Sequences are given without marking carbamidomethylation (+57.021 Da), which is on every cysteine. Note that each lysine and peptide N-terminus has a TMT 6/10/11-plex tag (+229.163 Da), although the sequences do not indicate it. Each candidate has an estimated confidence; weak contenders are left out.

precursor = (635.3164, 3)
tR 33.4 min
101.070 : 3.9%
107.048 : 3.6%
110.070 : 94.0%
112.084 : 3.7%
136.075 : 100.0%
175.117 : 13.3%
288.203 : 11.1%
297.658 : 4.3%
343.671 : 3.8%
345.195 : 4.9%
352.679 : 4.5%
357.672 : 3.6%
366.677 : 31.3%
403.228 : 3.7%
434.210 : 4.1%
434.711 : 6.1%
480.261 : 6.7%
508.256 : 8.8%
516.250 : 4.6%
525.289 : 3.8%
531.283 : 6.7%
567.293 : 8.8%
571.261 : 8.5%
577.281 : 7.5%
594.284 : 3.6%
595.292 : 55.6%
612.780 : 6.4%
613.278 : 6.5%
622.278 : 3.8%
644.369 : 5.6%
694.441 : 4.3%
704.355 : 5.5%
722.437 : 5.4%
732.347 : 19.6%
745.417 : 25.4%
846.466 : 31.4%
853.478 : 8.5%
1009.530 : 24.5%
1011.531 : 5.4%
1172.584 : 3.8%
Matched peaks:
175.12 → y1 +R
288.20 → y2 +L
403.23 → y3 +D
531.28 → y4 +Q
644.37 → y5 +I
745.42 → y6 +T
846.47 → y7 +T
1009.53 → y8 +Y
1172.58 → y9 +Y
345.20 → b1 +D
508.26 → b2 +Y
595.29 → b3 +S
732.35 → b4 +H
366.68 → b4++
577.28 → b3-H2O
357.67 → b4-H2O++
571.26 → b7-H2O++
480.26 → a2
567.29 → a3
704.36 → a4
101.07 → imm. Q
110.07 → imm. H
136.08 → imm. Y
Suggested sequence: DYSHYYTTIQDLR
Assignment confidence: confident, 99%
Modifications: only the fixed ones | Elemental formula: C83[13C]4H127N20[15N]O27 | Theoretical neutral mass: 1902.9315 Da | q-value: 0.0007 | Precursor neutral mass: 1902.927 Da

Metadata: Proteins were proteolysed with trypsin.